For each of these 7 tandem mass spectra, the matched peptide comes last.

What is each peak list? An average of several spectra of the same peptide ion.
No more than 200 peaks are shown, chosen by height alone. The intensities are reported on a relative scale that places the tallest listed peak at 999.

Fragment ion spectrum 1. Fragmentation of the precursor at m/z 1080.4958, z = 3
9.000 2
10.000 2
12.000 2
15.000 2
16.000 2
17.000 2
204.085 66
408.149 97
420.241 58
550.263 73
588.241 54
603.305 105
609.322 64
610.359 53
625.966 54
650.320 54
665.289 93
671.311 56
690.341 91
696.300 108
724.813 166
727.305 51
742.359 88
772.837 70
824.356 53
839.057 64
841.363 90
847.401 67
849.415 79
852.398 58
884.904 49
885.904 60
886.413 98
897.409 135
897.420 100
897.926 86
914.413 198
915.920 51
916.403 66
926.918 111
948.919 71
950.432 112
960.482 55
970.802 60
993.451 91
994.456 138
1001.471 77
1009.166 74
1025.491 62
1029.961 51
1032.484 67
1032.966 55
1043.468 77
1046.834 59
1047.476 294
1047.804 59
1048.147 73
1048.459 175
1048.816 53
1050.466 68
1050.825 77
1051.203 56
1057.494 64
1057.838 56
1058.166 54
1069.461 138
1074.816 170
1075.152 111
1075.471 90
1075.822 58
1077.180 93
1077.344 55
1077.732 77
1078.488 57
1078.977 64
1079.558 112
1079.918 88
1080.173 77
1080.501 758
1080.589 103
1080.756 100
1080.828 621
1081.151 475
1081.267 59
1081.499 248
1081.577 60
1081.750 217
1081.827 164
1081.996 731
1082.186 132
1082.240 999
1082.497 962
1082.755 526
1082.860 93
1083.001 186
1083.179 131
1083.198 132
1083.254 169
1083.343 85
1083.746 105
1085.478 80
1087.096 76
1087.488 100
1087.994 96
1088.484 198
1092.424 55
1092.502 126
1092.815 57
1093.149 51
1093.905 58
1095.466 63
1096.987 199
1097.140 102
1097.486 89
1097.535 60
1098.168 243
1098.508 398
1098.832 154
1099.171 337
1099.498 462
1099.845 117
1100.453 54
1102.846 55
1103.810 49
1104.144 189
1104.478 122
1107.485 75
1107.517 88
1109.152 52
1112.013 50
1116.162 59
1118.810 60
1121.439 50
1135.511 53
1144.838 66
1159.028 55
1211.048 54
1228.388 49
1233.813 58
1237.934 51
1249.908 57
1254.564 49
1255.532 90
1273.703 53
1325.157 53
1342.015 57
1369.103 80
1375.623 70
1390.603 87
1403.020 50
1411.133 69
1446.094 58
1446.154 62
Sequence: MFEVASSLNSTSSAGPNLGPNMPEMSPDMLK
Posterior probability: 0.90
Theoretical neutral mass: 3238.4655 Da
Peak identities: y9 = 1047.476, y21^2+ M+2 = 1088.484, y17^2+ = 914.413, b10-H2O = 1048.459, parent-NH3^3+ = 1074.816, y8 = 950.432, parent-NH3^3+ M+1 = 1075.152, y5 = 603.305, y21^2+ = 1087.488, y16^2+ M+1 = 886.413, b3 = 408.149, y21^2+ M+1 = 1087.994, b6 = 665.289, y19^2+ = 993.451, y6 = 690.341, parent-NH3^3+ M+2 = 1075.471, b8-H2O = 847.401, y21-H2O^2+ M+1 = 1078.977, y16^2+ = 885.904, parent-NH3^3+ M+3 = 1075.822, y21-H2O^2+ = 1078.488, b12 = 1254.564

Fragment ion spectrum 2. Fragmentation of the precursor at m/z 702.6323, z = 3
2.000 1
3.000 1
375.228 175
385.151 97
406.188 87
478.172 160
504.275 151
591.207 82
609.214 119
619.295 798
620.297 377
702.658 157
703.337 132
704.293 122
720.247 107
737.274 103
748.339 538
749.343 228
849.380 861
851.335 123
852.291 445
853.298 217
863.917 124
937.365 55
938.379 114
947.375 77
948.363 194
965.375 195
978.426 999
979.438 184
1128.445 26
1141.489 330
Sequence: NTMMMGADLYETEDEISR
Posterior probability: 0.99
Theoretical neutral mass: 2104.8751 Da
Peak identities: y8 = 978.426, y7 = 849.380, y5 = 619.295, y6 = 748.339, b8 = 852.291, y5 M+1 = 620.297, y9 = 1141.489, y6 M+1 = 749.343, b8 M+1 = 853.298, b9 = 965.375, b9-NH3 = 948.363, y8 M+1 = 979.438, y3 = 375.228, b4 = 478.172, y4 = 504.275, b5 = 609.214, b7-NH3 = 720.247, b7 = 737.274, int(LYE) = 406.188, b5-H2O = 591.207, b9-H2O = 947.375, y16-NH3^2+ = 937.365, b10 = 1128.445

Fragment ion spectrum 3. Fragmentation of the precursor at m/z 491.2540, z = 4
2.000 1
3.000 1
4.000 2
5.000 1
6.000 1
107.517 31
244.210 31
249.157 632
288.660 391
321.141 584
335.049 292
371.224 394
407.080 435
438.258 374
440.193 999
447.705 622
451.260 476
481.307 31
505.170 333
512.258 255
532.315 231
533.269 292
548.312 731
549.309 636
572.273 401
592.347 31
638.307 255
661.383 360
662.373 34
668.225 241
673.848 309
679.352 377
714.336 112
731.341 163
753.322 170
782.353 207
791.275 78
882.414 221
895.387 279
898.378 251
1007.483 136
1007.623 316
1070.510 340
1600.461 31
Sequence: LYLLDHHDYLMPYLR
Posterior probability: 0.90
Theoretical neutral mass: 1960.9869 Da
Peak identities: y4 = 548.312, a2 = 249.157, y3 = 451.260, y5 = 679.352, int(DHHD) = 505.170, b8 = 1007.483

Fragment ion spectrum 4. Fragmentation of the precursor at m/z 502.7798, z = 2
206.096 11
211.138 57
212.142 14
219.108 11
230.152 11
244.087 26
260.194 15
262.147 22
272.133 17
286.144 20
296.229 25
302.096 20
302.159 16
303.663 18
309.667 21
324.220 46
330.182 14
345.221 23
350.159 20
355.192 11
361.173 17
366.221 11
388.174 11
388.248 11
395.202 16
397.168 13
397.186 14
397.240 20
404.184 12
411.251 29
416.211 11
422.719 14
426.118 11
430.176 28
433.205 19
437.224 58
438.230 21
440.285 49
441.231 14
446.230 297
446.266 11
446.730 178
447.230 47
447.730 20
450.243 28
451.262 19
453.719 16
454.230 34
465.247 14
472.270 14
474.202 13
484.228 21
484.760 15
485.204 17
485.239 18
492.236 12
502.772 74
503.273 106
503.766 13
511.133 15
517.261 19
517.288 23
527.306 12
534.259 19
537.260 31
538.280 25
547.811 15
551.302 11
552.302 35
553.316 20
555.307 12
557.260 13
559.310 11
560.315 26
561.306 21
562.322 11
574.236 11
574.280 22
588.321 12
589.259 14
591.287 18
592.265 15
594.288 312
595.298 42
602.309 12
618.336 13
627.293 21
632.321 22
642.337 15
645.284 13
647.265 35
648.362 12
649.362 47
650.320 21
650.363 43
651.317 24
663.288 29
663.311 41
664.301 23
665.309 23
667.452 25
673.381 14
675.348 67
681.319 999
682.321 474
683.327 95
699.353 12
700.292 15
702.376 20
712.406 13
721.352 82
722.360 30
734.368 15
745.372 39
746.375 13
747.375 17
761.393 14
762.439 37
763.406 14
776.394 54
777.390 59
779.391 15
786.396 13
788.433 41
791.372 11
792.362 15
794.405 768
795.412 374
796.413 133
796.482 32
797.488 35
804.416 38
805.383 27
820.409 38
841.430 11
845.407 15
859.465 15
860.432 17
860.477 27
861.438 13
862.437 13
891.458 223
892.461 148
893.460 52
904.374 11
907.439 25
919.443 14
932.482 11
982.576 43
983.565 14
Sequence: LPLSGSFQR
Posterior probability: 0.99
Theoretical neutral mass: 1003.5451 Da
Peak identities: y6 = 681.319, y7 = 794.405, y6 M+1 = 682.321, y7 M+1 = 795.412, y5 = 594.288, y8^2+ = 446.230, y8 = 891.458, y8^2+ M+1 = 446.730, y8 M+1 = 892.461, y7 M+2 = 796.413, y6 M+2 = 683.327, parent^2+ = 502.772, y7-NH3 = 777.390, y8-H2O^2+ = 437.224, b2 = 211.138, y7-H2O = 776.394, y8 M+2 = 893.460, y8^2+ M+2 = 447.230, b3 = 324.220, y5 M+1 = 595.298, y6-H2O = 663.311, y4 = 537.260, b4 = 411.251, y3 = 450.243, a3 = 296.229, y6-NH3 = 664.301, y8^2+ M+3 = 447.730, b7 = 702.376, y2-NH3 = 286.144, y3-NH3 = 433.205, b2 M+1 = 212.142, a6 = 527.306, b6 = 555.307, int(PLSG) = 355.192

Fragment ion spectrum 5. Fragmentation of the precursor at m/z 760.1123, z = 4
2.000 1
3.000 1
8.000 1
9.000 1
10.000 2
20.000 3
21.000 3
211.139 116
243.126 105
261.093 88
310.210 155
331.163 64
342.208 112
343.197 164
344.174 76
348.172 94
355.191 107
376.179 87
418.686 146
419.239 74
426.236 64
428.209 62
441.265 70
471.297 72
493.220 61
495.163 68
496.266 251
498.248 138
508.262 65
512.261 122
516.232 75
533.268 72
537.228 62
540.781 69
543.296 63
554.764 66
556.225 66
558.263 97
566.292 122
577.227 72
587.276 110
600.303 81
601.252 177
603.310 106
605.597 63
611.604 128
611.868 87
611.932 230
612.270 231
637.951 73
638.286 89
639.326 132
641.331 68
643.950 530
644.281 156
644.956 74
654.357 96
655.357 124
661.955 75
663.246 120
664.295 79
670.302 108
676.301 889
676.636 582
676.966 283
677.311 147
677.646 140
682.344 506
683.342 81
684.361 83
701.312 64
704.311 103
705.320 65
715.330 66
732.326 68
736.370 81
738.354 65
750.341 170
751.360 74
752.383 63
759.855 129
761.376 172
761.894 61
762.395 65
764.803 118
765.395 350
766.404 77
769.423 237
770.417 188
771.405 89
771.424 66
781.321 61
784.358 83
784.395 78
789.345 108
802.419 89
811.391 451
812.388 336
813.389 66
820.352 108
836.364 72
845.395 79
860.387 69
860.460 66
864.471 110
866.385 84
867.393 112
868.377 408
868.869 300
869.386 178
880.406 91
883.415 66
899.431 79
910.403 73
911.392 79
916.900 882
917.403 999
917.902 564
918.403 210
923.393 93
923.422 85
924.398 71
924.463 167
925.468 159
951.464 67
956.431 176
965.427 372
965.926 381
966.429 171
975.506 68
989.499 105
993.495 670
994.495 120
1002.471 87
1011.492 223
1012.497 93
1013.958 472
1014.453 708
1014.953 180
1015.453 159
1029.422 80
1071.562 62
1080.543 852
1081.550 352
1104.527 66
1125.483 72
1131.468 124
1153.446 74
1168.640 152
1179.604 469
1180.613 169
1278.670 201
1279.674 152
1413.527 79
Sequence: PIVDAWELSPPPPILSGDDDSSTDDKDR
Posterior probability: 0.99
Theoretical neutral mass: 3036.4200 Da
Peak identities: y17^2+ M+1 = 917.403, y19^3+ = 676.301, y17^2+ = 916.900, y19^2+ M+1 = 1014.453, b9-H2O = 993.495, y19^3+ M+1 = 676.636, y17^2+ M+2 = 917.902, y18^3+ = 643.950, b6 = 682.344, y19^2+ = 1013.958, b7 = 811.391, y16^2+ = 868.377, y18^2+ M+1 = 965.926, y18^2+ = 965.427, b7 M+1 = 812.388, y16^2+ M+1 = 868.869, y19^3+ M+2 = 676.966, b5 = 496.266, y17^3+ M+2 = 612.270, y17^3+ M+1 = 611.932, b9 = 1011.492, y17^2+ M+3 = 918.403, y19^2+ M+2 = 1014.953, y18-H2O^2+ = 956.431, y18^2+ M+2 = 966.429, b8 = 924.463, b8 M+1 = 925.468, y19^2+ M+3 = 1015.453, y18^3+ M+1 = 644.281, b3 = 310.210, y19^3+ M+3 = 677.311, y7^2+ = 418.686, y17^3+ = 611.604, y12^2+ = 663.246, b9-H2O M+1 = 994.495, b2 = 211.139, a6 = 654.357, y8 = 923.393, b9 M+1 = 1012.497, b6 M+1 = 683.342, y4-NH3 = 516.232, y10 = 1153.446, y4 = 533.268, y10^2+ = 577.227, y7 = 836.364, y8 M+1 = 924.398, b7 M+2 = 813.389

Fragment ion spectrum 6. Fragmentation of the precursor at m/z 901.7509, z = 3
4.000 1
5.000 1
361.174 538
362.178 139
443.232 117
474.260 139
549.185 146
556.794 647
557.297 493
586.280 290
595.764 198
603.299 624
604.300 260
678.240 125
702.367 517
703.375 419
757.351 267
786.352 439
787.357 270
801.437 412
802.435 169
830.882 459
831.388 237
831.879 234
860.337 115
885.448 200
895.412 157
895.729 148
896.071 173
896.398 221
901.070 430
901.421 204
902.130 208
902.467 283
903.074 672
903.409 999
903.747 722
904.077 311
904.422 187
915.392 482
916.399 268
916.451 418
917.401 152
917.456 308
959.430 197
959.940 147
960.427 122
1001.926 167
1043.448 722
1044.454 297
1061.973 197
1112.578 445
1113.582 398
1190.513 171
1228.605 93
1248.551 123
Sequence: PTSANSEVEGAFGDNDPVDVVEIGER
Posterior probability: 0.90
Theoretical neutral mass: 2702.2307 Da
Peak identities: b11 = 1043.448, y10^2+ = 556.794, y5 = 603.299, y3 = 361.174, y6 = 702.367, y10^2+ M+1 = 557.297, b9 = 915.392, y15^2+ = 830.882, y10 = 1112.578, b8 = 786.352, y6 M+1 = 703.375, y8 = 916.451, y7 = 801.437, y10 M+1 = 1113.582, y8 M+1 = 917.456, b11 M+1 = 1044.454, y5-NH3 = 586.280, b8 M+1 = 787.357, b9 M+1 = 916.399, y14^2+ = 757.351, y5 M+1 = 604.300, y15^2+ M+1 = 831.388, y15^2+ M+2 = 831.879, parent-H2O^3+ M+2 = 896.398, y18^2+ = 959.430, parent-H2O^3+ M+1 = 896.071, b12 = 1190.513, y7 M+1 = 802.435, b9 M+2 = 917.401, parent-H2O^3+ = 895.729, y18^2+ M+1 = 959.940, y4 = 474.260, y3 M+1 = 362.178, y18^2+ M+2 = 960.427

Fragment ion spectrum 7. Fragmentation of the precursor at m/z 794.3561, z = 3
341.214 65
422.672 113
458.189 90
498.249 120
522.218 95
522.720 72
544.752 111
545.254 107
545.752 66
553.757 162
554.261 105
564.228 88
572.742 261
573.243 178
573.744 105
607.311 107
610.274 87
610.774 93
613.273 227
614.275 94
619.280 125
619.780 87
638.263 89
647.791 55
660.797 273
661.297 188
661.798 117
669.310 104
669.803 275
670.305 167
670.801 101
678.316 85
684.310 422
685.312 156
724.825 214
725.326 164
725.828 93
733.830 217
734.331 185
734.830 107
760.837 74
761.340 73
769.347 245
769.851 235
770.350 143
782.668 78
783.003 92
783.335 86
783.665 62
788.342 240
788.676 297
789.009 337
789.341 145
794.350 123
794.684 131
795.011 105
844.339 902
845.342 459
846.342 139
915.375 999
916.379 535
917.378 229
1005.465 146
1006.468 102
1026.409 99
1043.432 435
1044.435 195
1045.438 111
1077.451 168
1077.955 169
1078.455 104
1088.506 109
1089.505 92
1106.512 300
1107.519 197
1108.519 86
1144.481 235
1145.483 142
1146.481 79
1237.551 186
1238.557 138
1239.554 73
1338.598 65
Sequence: NLLEHPDWTMTQAC[Carbamidomethyl]ADSYTK
Posterior probability: 0.99
Theoretical neutral mass: 2380.0464 Da
Peak identities: y8 = 915.375, y7 = 844.339, y8 M+1 = 916.379, y7 M+1 = 845.342, y9 = 1043.432, y6 = 684.310, parent-H2O^3+ M+2 = 789.009, b9 = 1106.512, parent-H2O^3+ M+1 = 788.676, b11^2+ = 669.803, b11-H2O^2+ = 660.797, y10^2+ = 572.742, b13^2+ = 769.347, parent-H2O^3+ = 788.342, y10 = 1144.481, b13^2+ M+1 = 769.851, y8 M+2 = 917.378, y5 = 613.273, b12^2+ = 733.830, b12-H2O^2+ = 724.825, b9 M+1 = 1107.519, y9 M+1 = 1044.435, b11-H2O^2+ M+1 = 661.297, b10 = 1237.551, b12^2+ M+1 = 734.331, y10^2+ M+1 = 573.243, y18^2+ M+1 = 1077.955, y18^2+ = 1077.451, b11^2+ M+1 = 670.305, b12-H2O^2+ M+1 = 725.326, b9^2+ = 553.757, y6 M+1 = 685.312, b8 = 1005.465, parent-H2O^3+ M+3 = 789.341, b13^2+ M+2 = 770.350, y10 M+1 = 1145.483, y7 M+2 = 846.342, b10 M+1 = 1238.557, parent^3+ M+1 = 794.684, b10^2+ = 619.280, parent^3+ = 794.350, y4 = 498.249, b11-H2O^2+ M+2 = 661.798, y7^2+ = 422.672, y9 M+2 = 1045.438, b9-H2O^2+ = 544.752, b9-H2O = 1088.506, b12^2+ M+2 = 734.830, b9-H2O^2+ M+1 = 545.254, b5 = 607.311, parent^3+ M+2 = 795.011, y10^2+ M+2 = 573.744, b9^2+ M+1 = 554.261, y18^2+ M+2 = 1078.455, b8 M+1 = 1006.468, b11^2+ M+2 = 670.801, y9-NH3 = 1026.409, y9^2+ = 522.218, y5 M+1 = 614.275, b12-H2O^2+ M+2 = 725.828, b10-H2O^2+ M+1 = 610.774, b9-H2O M+1 = 1089.505, y8^2+ = 458.189, y11^2+ = 638.263, y10-NH3^2+ = 564.228, b10^2+ M+1 = 619.780, b10-H2O^2+ = 610.274, b9 M+2 = 1108.519, y10 M+2 = 1146.481, b13-NH3^2+ = 760.837, b13-NH3^2+ M+1 = 761.340, b10 M+2 = 1239.554, y9^2+ M+1 = 522.720, b9-H2O^2+ M+2 = 545.752, b3 = 341.214, b11 = 1338.598

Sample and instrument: The sample under study is from Zea mays. The technique used to fragment the peptides was CID.